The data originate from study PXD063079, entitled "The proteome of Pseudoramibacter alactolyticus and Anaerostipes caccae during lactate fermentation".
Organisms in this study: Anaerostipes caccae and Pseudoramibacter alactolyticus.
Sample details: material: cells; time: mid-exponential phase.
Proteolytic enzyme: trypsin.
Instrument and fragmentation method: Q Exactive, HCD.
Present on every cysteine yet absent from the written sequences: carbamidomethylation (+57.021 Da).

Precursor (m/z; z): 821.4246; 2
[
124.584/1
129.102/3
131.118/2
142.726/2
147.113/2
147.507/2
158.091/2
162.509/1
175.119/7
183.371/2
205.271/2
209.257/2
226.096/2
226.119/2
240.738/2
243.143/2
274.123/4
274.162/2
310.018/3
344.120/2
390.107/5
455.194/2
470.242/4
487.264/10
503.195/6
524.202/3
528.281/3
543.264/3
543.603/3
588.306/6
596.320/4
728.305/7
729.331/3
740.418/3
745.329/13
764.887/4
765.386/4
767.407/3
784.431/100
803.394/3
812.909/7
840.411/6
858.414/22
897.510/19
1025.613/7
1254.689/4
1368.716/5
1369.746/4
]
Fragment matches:
mz,ion
175.119,y1
487.264,y5
588.306,y6
784.431,y8
897.510,y9
1025.613,y10
1254.689,y12
1368.716,y13
764.887,y14++
274.123,b2
503.195,b4
745.329,b6
858.414,b7
158.091,y1-NH3
470.242,y5-NH3
767.407,y8-NH3
728.305,b6-NH3
840.411,b7-H2O
812.909,precursor-NH3++
243.143,int NK
344.120,int NDN
390.107,int CND
765.386,y14++ 13C
Ranked matches:
1) ICNDNKIPVTPSGAR - almost certain
Modifications: only the fixed ones; Elemental formula: C68H116N22O23S; Theoretical neutral mass: 1640.8304 Da; Backbone bonds with an ion: 10 of 14; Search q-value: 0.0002; Taxon: Pseudoramibacter alactolyticus; Order not fixed by the main ion series: P8-V9, P11-A14